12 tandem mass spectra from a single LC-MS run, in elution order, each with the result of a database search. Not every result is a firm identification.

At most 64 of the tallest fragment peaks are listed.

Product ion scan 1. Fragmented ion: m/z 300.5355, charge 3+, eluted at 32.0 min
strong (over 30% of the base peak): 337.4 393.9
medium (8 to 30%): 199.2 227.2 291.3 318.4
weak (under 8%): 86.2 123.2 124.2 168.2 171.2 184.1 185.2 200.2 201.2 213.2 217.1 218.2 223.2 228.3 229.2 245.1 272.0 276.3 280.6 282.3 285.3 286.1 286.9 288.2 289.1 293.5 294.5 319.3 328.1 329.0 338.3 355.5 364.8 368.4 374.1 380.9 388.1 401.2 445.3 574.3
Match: IIVEGIKK
Confidence in the match: fairly confident
Other candidates: none
Formula: C42H78N10O11
Theoretical neutral mass: 898.5852 Da
Matched intensity: 62%
Measured neutral mass: 898.585 Da
Marked peaks: a2 (199.2); y4++ (223.2); b2 (227.2); y6++ (337.4); y7++ (393.9); y4 (445.3); y5 (574.3)

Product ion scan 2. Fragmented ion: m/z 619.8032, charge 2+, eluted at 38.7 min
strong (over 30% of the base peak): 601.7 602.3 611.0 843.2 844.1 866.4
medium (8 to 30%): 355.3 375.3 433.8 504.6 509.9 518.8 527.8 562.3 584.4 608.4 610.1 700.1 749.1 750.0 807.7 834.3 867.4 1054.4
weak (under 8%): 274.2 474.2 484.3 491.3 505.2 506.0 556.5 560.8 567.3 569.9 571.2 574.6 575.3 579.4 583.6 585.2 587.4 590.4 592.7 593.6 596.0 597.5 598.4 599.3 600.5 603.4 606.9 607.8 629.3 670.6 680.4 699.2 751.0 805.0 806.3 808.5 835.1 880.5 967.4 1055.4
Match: unknown
Measured neutral mass: 1237.592 Da

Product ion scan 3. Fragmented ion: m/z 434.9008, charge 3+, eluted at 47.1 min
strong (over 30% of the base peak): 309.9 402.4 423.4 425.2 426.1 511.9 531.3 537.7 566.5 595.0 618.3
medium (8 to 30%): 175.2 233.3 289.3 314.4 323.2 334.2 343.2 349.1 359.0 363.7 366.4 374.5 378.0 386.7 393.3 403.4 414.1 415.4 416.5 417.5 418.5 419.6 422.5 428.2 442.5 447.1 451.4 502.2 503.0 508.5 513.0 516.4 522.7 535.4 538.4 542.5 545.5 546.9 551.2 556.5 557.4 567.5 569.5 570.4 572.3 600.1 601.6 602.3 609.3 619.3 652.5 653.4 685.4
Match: unassigned
Measured neutral mass: 1301.681 Da

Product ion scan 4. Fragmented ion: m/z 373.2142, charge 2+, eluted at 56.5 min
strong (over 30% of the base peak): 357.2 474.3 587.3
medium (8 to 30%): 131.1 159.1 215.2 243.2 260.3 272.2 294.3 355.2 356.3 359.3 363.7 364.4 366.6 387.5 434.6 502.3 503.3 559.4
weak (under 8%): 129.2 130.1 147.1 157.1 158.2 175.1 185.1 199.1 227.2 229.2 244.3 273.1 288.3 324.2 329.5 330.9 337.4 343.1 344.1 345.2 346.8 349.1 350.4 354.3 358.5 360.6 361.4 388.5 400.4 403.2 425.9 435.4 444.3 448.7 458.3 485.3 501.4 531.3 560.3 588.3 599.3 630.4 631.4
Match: SALDALR
Confidence in the match: fairly confident
Other candidates: none
Formula: C31H56N10O11
Theoretical neutral mass: 744.4130 Da
Matched intensity: 41%
Measured neutral mass: 744.414 Da
Marked peaks: a2 (131.1); y1-H2O (157.1); y1-NH3 (158.2); b2 (159.1); y1 (175.1); b3 (272.2); y2 (288.3); y5++ (294.3); y3 (359.3); p-H2O++ (364.4); b5 (458.3); y4 (474.3); y5 (587.3); y5 iso1 (588.3)

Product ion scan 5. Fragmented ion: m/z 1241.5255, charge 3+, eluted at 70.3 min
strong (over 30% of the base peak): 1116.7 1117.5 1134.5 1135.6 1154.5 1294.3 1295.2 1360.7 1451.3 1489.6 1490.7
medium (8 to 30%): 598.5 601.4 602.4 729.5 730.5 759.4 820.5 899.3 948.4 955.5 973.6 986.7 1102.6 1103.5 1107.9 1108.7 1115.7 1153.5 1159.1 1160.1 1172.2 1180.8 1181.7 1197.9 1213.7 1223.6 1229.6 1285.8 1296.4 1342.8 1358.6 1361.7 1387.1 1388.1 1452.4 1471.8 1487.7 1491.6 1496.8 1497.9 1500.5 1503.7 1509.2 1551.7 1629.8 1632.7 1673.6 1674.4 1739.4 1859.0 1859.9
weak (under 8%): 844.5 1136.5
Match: not identified
Measured neutral mass: 3721.555 Da

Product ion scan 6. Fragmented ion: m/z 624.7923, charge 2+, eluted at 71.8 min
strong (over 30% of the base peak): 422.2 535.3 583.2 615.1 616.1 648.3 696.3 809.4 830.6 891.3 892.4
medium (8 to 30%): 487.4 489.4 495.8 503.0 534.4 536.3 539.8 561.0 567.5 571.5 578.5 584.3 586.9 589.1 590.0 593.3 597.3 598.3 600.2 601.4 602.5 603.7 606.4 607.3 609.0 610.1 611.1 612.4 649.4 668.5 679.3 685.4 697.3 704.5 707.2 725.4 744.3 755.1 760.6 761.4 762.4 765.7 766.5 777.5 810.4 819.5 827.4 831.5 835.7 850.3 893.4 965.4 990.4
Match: EEVNELLC[+57.0215]DK
Confidence in the match: confident
Other candidates: none
Formula: C51H85N13O21S
Theoretical neutral mass: 1247.5704 Da
Matched intensity: 33%
Measured neutral mass: 1247.570 Da
Marked peaks: y3 (422.2); y4 (535.3); y4 iso1 (536.3); b5-H2O (583.2); b5 (601.4); y5 (648.3); y5 iso1 (649.4); b6-H2O (696.3); y6 (777.5); b7-H2O (809.4); b7 (827.4); y7 (891.3); y8 (990.4)

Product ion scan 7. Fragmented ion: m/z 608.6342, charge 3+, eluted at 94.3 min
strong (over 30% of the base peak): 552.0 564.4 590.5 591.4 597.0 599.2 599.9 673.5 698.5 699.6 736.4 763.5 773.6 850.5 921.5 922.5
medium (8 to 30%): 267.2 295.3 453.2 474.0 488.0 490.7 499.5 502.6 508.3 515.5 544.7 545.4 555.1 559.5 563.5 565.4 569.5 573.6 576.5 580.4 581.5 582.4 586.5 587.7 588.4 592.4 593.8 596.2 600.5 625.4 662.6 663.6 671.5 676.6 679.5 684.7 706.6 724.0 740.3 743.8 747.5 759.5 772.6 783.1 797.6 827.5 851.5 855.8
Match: LKDVLEEFNGDGC[+57.0215]LSK
Confidence in the match: fairly confident
Other candidates: none
Formula: C78H126N20O28S
Theoretical neutral mass: 1822.8771 Da
Matched intensity: 19%
Measured neutral mass: 1822.881 Da
Marked peaks: b8++ (488.0); y9++ (499.5); y5 (564.4); y5 iso1 (565.4); b5 (569.5); b10++ (573.6); y6 (679.5); b6 (698.5); y7 (736.4); b7 (827.5); y8 (850.5); y8 iso1 (851.5)

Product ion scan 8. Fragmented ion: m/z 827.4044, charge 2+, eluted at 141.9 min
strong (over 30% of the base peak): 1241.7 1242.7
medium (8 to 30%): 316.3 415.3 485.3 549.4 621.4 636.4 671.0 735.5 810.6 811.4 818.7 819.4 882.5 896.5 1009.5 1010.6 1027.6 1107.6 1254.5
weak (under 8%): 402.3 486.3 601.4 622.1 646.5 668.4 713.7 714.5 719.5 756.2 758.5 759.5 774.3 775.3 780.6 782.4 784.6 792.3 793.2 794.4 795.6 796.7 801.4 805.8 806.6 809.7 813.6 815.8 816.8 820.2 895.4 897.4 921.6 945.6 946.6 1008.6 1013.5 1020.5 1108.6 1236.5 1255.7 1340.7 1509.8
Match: unidentified
Measured neutral mass: 1652.794 Da

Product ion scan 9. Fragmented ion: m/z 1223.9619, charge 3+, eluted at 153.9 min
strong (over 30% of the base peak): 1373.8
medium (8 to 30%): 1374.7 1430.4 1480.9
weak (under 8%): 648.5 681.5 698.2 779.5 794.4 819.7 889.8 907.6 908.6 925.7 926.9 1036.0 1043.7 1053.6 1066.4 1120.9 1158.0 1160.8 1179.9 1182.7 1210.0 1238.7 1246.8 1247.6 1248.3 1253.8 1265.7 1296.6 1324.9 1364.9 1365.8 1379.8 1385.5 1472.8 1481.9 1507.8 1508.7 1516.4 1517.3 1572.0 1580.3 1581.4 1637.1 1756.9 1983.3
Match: ALLTLQATLPGVPFNYYGNEIGMTDHPTLSPPNK
Confidence in the match: tentative
Other candidates: none
Measured neutral mass: 3668.864 Da
Marked peaks: b8-H2O (794.4); b9-H2O (907.6); b9-NH3 (908.6); b9 (925.7); b9 iso1 (926.9); y22++ (1246.8); y23++ (1296.6)

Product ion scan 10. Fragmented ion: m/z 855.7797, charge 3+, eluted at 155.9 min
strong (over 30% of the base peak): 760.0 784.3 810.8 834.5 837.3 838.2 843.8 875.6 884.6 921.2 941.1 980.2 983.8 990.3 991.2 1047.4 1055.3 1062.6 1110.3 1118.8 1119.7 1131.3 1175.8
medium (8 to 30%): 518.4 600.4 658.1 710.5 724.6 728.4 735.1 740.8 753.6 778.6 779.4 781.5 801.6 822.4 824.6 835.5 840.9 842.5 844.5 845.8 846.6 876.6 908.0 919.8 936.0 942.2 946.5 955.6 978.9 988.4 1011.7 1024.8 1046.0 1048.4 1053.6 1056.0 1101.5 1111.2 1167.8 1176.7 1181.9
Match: unassigned
Measured neutral mass: 2564.317 Da

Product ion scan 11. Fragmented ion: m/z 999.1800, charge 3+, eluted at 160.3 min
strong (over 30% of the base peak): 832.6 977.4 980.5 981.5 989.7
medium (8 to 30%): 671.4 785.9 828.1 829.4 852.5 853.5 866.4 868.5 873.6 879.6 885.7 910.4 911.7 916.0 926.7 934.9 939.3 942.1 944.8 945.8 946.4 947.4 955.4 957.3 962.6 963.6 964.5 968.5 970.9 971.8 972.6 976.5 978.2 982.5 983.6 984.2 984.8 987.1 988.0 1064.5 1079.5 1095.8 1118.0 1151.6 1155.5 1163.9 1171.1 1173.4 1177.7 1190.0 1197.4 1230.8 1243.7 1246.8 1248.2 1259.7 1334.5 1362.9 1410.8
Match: unknown
Measured neutral mass: 2994.518 Da

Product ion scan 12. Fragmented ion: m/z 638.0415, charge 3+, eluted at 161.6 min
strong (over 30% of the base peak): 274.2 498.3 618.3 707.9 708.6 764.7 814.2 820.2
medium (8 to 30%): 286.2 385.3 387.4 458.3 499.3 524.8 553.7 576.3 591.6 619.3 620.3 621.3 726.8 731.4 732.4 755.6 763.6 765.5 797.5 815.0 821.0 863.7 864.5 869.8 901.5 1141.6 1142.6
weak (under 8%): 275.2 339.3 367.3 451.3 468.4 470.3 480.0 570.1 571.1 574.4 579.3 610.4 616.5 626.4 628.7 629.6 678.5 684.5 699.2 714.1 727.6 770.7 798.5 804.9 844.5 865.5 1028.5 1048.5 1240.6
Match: no confident match
Measured neutral mass: 1911.103 Da

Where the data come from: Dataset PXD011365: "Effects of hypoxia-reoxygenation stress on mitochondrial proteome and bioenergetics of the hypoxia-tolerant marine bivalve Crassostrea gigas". The sample under study is from Magallana gigas. Conditions of this sample: material: gill mitochondria; extract: phosphoprotein-enriched mitochondrial proteins. For digestion, trypsin was used. For these spectra the fragmentation method was CID. Fragments were measured at unit resolution, so match them within 0.5 m/z.